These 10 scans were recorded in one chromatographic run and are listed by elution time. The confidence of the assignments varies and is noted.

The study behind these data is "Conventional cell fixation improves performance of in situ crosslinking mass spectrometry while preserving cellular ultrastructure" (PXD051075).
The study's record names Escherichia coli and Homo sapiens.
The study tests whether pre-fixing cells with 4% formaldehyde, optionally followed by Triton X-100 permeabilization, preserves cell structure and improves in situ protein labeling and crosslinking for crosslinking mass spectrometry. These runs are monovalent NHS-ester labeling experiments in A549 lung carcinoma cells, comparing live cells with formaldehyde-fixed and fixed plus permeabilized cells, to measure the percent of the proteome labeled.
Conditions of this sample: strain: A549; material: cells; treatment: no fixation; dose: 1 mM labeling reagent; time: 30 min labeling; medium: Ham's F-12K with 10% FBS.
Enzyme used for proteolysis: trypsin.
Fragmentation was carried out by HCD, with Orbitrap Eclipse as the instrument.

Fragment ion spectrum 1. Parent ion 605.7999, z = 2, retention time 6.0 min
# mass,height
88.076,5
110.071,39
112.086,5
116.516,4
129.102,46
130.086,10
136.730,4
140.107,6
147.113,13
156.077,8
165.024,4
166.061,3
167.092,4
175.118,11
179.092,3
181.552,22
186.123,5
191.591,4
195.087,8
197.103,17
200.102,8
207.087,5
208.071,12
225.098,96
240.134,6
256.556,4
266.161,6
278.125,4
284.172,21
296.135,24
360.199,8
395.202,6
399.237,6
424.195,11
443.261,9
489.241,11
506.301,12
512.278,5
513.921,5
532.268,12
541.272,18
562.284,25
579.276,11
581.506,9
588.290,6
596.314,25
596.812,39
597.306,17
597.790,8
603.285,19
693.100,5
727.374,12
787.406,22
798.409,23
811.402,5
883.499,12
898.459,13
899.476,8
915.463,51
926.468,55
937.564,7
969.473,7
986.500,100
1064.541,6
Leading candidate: SHAQK(+56.03)NENAR - 90%
Modified residues: propionylation on K5
Explained intensity: 47%
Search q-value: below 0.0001
Organism: Homo sapiens
Neutral mass: 1209.585 Da
Explained peaks: 175.118 = y1, 360.199 = y3, 489.241 = y4, 603.285 = y5, 787.406 = y6, 915.463 = y7, 986.500 = y8, 562.284 = y9²⁺, 225.098 = b2, 296.135 = b3, 424.195 = b4, 969.473 = y8-NH3, 207.087 = b2-H2O, 278.125 = b3-H2O, 197.103 = a2, 200.102 = internal AQ, 110.071 = Imm-H, 112.086 = Imm-R-NH3

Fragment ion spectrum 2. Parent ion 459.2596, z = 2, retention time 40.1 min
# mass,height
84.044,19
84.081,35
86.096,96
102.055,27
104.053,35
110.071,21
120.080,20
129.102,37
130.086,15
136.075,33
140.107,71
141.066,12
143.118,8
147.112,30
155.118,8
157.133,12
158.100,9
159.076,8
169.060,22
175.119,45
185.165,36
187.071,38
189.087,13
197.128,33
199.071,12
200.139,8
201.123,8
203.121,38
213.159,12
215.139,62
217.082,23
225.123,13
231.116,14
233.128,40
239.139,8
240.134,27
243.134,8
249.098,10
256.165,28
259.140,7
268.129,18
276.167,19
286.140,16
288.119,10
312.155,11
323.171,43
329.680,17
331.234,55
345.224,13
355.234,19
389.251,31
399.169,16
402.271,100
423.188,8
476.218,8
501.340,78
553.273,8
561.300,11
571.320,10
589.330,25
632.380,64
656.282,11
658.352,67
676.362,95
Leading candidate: EGVMVAK(+56.03)K - 90%
Modified residues: propionylation on K7
Explained intensity: 36%
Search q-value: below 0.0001
Neutral mass: 916.505 Da
Explained peaks: 147.112 = y1, 331.234 = y2, 402.271 = y3, 501.340 = y4, 632.380 = y5, 187.071 = b2, 286.140 = b3, 129.102 = y1-H2O, 130.086 = y1-NH3, 169.060 = b2-H2O, 268.129 = b3-H2O, 399.169 = b4-H2O, 102.055 = a1, 159.076 = a2, 355.234 = internal VAK(+56.03), 84.044 = Imm-E-H2O, 84.081 = Imm-K-NH3, 104.053 = Imm-M

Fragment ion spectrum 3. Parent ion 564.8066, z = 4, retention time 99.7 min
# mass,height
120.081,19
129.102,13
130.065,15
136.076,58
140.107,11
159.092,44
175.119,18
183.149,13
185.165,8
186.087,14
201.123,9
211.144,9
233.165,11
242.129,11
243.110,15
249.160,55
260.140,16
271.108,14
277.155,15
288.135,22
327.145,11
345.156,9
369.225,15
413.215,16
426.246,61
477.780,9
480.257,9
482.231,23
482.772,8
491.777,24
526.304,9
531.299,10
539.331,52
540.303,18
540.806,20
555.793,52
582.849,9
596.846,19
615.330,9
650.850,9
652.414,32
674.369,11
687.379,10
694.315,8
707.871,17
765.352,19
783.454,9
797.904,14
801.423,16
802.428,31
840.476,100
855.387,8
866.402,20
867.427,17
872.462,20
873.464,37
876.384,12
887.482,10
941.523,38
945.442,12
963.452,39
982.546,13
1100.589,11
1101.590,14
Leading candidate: KFGK(+56.03)HGGTIPIVPTAEFQDR picked at isotope +2 - 25%; else K(+56.03)FGKHGGTIPIVPTAEFQDR picked at isotope +2 - 10%
Neutral mass: 2255.197 Da (M+2 peak)
Explained peaks for the first candidate: 175.119 = y1, 694.315 = y5, 765.352 = y6, 866.402 = y7, 963.452 = y8, 482.231 = y8²⁺, 982.546 = b9, 491.777 = b9²⁺, 540.303 = b10²⁺, 596.846 = b11²⁺, 945.442 = y8-H2O, 482.772 = b9-H2O²⁺, 531.299 = b10-H2O²⁺, 120.081 = Imm-F, 540.806 = b10²⁺ isotope

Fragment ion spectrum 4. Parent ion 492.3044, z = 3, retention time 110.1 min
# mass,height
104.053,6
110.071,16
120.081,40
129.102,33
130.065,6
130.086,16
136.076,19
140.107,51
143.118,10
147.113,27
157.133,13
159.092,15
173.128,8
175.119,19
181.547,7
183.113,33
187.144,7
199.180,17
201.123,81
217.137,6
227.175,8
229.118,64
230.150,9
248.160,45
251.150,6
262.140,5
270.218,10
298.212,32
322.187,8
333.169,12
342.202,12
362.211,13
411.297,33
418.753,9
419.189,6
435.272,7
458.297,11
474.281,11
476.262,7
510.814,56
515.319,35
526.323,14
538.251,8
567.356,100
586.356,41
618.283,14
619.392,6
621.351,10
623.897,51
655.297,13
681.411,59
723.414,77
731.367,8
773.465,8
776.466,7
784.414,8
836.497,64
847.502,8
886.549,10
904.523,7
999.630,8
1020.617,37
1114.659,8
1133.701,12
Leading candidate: LDILK(+56.03)IHAGPITK - 90%
Modified residues: propionylation on K5
Explained intensity: 72%
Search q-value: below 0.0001
Organism: Homo sapiens
Neutral mass: 1473.891 Da
Explained peaks: 147.113 = y1, 248.160 = y2, 458.297 = y4, 515.319 = y5, 586.356 = y6, 723.414 = y7, 362.211 = y7²⁺, 836.497 = y8, 418.753 = y8²⁺, 1020.617 = y9, 510.814 = y9²⁺, 1133.701 = y10, 567.356 = y10²⁺, 623.897 = y11²⁺, 681.411 = y12²⁺, 229.118 = b2, 342.202 = b3, 1114.659 = b10, 129.102 = y1-H2O, 130.086 = y1-NH3, 230.150 = y2-H2O, 201.123 = a2, 199.180 = internal IL-CO, 227.175 = internal IL, 251.150 = internal IH, 270.218 = internal LK(+56.03)-CO, 298.212 = internal LK(+56.03), 322.187 = internal IHA, 411.297 = internal ILK(+56.03), 435.272 = internal K(+56.03)IH, 526.323 = internal DILK(+56.03), 110.071 = Imm-H

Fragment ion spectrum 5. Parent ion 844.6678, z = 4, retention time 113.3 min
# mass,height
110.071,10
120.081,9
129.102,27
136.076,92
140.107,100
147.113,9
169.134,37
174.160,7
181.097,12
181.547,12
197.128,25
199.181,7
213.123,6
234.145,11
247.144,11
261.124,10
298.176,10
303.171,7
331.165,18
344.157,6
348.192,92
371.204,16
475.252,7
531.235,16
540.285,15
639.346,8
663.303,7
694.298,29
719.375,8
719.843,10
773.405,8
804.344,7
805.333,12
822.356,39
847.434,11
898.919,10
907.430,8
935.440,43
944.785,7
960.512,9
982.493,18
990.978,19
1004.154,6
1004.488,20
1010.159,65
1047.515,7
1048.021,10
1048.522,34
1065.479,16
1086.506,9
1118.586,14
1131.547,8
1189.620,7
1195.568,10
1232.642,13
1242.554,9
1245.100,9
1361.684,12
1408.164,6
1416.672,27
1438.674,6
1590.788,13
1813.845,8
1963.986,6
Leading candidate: YK(+56.03)PVTNQVEC(+57.02)HPYLTQEK(+56.03)LIQYC(+57.02)HSK - 90%
Modified residues: propionylation on K2, carbamidomethylation on C10, propionylation on K18 and carbamidomethylation on C23
Explained intensity: 65%
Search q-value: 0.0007
Neutral mass: 3374.642 Da
Explained peaks: 147.113 = y1, 234.145 = y2, 371.204 = y3, 531.235 = y4, 694.298 = y5, 822.356 = y6, 935.440 = y7, 1048.522 = y8, 1232.642 = y9, 1361.684 = y10, 1590.788 = y12, 1963.986 = y15, 982.493 = y15²⁺, 1195.568 = y18²⁺, 1245.100 = y19²⁺, 1416.672 = y22²⁺, 944.785 = y22³⁺, 1010.159 = y24³⁺, 348.192 = b2, 129.102 = y1-H2O, 804.344 = y6-H2O, 805.333 = y6-NH3, 1408.164 = y22-NH3²⁺, 331.165 = b2-NH3, 169.134 = internal PV-CO, 197.128 = internal PV, 261.124 = internal PY, 298.176 = internal PVT, 344.157 = internal TNQ, 475.252 = internal PYLT, 639.346 = internal PVTNQV, 110.071 = Imm-H, 136.076 = Imm-Y

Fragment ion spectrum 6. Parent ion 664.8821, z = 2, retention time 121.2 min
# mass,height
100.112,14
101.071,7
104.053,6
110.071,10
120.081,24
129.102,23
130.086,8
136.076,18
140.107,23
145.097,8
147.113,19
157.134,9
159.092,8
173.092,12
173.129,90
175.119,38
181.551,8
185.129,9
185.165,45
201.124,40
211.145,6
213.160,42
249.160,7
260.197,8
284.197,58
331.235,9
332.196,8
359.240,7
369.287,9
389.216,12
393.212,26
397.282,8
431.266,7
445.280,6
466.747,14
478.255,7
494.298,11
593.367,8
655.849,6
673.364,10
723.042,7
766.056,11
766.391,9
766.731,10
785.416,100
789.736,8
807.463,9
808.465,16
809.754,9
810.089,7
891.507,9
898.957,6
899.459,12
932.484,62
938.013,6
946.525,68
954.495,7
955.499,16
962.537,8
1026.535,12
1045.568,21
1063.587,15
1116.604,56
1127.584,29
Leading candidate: IVALFPK(+56.03)DVDR - 90%
Modified residues: propionylation on K7
Explained intensity: 46%
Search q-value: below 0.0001
Organism: Homo sapiens
Neutral mass: 1327.750 Da
Explained peaks: 175.119 = y1, 389.216 = y3, 785.416 = y6, 393.212 = y6²⁺, 932.484 = y7, 466.747 = y7²⁺, 1045.568 = y8, 1116.604 = y9, 213.160 = b2, 284.197 = b3, 397.282 = b4, 185.165 = a2, 369.287 = a4, 157.134 = internal AL-CO, 185.129 = internal AL, 332.196 = internal ALF, 431.266 = internal VALF, 120.081 = Imm-F

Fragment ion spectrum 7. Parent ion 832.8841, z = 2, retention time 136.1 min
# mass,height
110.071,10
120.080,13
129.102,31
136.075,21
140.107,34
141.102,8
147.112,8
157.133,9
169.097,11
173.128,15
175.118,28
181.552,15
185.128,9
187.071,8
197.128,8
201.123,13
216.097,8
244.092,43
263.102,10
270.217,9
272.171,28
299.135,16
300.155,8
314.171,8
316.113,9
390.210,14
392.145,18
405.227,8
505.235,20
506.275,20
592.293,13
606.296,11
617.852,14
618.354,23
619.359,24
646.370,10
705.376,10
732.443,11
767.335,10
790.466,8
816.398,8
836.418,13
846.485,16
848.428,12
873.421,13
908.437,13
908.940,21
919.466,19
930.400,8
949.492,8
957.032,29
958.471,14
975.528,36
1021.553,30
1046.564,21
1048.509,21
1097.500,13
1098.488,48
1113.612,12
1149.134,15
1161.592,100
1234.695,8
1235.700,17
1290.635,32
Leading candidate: AGDMEN(+0.98)AENILTVMR - 99%
Modified residues: deamidation on N6
Explained intensity: 32%
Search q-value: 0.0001
Organism: Homo sapiens
Neutral mass: 1663.754 Da
Explained peaks: 175.118 = y1, 405.227 = y3, 506.275 = y4, 619.359 = y5, 732.443 = y6, 846.485 = y7, 975.528 = y8, 1046.564 = y9, 1161.592 = y10, 1290.635 = y11, 244.092 = b3, 216.097 = a3, 316.113 = internal EN(+0.98)A

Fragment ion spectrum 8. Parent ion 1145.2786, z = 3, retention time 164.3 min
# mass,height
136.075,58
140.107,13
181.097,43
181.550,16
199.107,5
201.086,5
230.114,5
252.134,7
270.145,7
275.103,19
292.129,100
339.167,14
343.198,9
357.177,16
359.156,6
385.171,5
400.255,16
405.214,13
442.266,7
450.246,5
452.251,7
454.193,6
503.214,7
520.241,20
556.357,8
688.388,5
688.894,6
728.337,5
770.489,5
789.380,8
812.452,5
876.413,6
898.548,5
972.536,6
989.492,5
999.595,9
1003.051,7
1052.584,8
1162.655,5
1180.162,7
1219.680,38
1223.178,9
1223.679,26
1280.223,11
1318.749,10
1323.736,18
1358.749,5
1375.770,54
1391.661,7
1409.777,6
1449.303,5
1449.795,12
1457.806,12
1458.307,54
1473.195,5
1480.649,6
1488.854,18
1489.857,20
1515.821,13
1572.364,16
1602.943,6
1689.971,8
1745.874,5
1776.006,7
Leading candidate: YQLDPTASISAK(+56.03)VNNSSLIGVGYTQTLRPGVK - 65%
Neutral mass: 3432.814 Da
Explained peaks: 400.255 = y4, 556.357 = y5, 770.489 = y7, 898.548 = y8, 999.595 = y9, 1162.655 = y10, 1219.680 = y11, 1318.749 = y12, 1375.770 = y13, 688.388 = y13²⁺, 1488.854 = y14, 1776.006 = y17, 1223.178 = y23²⁺, 1358.749 = y26²⁺, 1457.806 = y28²⁺, 292.129 = b2, 405.214 = b3, 520.241 = b4, 789.380 = b7, 876.413 = b8, 989.492 = b9, 1745.874 = b16, 1449.303 = y28-NH3²⁺, 275.103 = b2-NH3, 503.214 = b4-NH3, 181.097 = internal PT-H2O, 199.107 = internal PT, 230.114 = internal TQ, 252.134 = internal PTA-H2O, 270.145 = internal PTA, 343.198 = internal SAK(+56.03), 357.177 = internal QLD, 385.171 = internal DPTA, 442.266 = internal SAK(+56.03)V, 136.075 = Imm-Y, 688.894 = y13²⁺ isotope, 1449.795 = y28-NH3²⁺ isotope, 1489.857 = y14 isotope

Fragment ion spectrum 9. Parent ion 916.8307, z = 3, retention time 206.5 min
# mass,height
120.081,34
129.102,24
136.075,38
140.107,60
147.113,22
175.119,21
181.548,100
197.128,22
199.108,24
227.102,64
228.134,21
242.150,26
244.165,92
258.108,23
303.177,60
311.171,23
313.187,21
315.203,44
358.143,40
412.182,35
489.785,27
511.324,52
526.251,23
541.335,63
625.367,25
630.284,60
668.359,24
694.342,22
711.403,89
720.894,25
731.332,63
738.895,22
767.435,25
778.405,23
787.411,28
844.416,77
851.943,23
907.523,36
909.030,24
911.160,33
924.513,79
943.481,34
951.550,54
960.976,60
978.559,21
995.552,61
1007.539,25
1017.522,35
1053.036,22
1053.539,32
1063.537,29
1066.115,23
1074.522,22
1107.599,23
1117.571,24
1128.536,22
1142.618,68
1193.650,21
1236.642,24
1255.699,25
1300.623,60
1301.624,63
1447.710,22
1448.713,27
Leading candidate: LQAK(+56.03)DVPVAEEVSALFAGELNPVAPK - 65%
Neutral mass: 2747.470 Da
Explained peaks: 147.113 = y1, 244.165 = y2, 315.203 = y3, 511.324 = y5, 625.367 = y6, 924.513 = y9, 995.552 = y10, 1142.618 = y11, 1255.699 = y12, 242.150 = b2, 313.187 = b3, 711.403 = b6, 907.523 = b8, 978.559 = b9, 489.785 = b9²⁺, 1107.599 = b10, 1236.642 = b11, 668.359 = b12²⁺, 129.102 = y1-H2O, 911.160 = prec-NH3³⁺, 258.108 = internal AGE, 311.171 = internal NPV, 526.251 = internal PVAEE, 120.081 = Imm-F

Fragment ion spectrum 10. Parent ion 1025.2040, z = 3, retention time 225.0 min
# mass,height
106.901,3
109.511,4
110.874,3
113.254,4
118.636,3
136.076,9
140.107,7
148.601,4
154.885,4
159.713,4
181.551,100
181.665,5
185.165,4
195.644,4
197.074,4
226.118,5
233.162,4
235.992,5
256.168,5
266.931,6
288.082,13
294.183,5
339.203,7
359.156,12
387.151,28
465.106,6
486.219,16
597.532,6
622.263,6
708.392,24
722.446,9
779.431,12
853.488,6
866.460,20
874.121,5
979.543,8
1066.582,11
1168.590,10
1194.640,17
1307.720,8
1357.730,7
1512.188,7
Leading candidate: DN(+0.98)GVVPVVK(+56.03)ELMGEEILGASLSAPLTSYK - 40%
Neutral mass: 3072.590 Da
Explained peaks: 708.392 = y6, 779.431 = y7, 866.460 = y8, 979.543 = y9, 1066.582 = y10, 1194.640 = y12, 1307.720 = y13, 288.082 = b3, 387.151 = b4, 486.219 = b5, 359.156 = a4, 256.168 = internal GVV, 722.446 = internal PVVK(+56.03)EL, 136.076 = Imm-Y